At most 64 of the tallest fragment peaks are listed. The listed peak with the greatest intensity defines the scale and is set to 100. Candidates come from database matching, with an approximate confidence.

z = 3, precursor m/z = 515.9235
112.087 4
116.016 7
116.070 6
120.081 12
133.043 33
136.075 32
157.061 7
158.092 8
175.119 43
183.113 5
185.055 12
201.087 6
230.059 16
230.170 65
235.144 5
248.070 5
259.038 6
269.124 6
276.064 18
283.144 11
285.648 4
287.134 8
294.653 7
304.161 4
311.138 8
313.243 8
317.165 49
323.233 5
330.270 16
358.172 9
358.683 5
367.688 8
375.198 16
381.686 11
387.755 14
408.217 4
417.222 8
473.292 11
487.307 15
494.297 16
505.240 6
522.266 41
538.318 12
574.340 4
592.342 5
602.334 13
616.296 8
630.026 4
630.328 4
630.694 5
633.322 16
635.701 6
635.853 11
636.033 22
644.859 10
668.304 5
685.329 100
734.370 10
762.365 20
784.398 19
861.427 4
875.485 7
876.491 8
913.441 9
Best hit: C(cam)DK(tmt)EVYFAER
Posterior probability: 99%
PTMs: carbamidomethylation on C1 and a TMT 6/10/11-plex tag on K3
Calculated mass: 1544.7496 Da
Bonds covered: 8 of 9
From protein: Cysteine-rich protein 1 (Crip1, P63254)
Protein's organism: Mus musculus
Precursor neutral mass: 1544.749 Da
What each peak is:
y1+: 175.119
y2+: 304.161
y3+: 375.198
y4+: 522.266
y5+: 685.329
y6+: 784.398
y7+: 913.441
y8++: 635.853
b2+: 276.064
b3+: 633.322
b3++: 317.165
b4+: 762.365
b4++: 381.686
b5+: 861.427
y1-NH3+: 158.092
y2-NH3+: 287.134
y3-NH3+: 358.172
y4-NH3+: 505.240
y5-NH3+: 668.304
b3-NH3+: 616.296
a1+: 133.043
a2+: 248.070
a4+: 734.370
internal AE: 201.087
internal YF-CO: 283.144
internal YF: 311.138
internal DK(tmt): 473.292
internal K(tmt)E: 487.307
internal DK(tmt)E: 602.334
immonium R-NH3: 112.087
immonium F: 120.081
immonium Y: 136.075
tag ion: 230.170

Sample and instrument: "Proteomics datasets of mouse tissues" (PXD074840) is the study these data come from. Species: Mus musculus. Protein cleavage by trypsin. The spectra come from Orbitrap Exploris 240, and fragmentation was by HCD.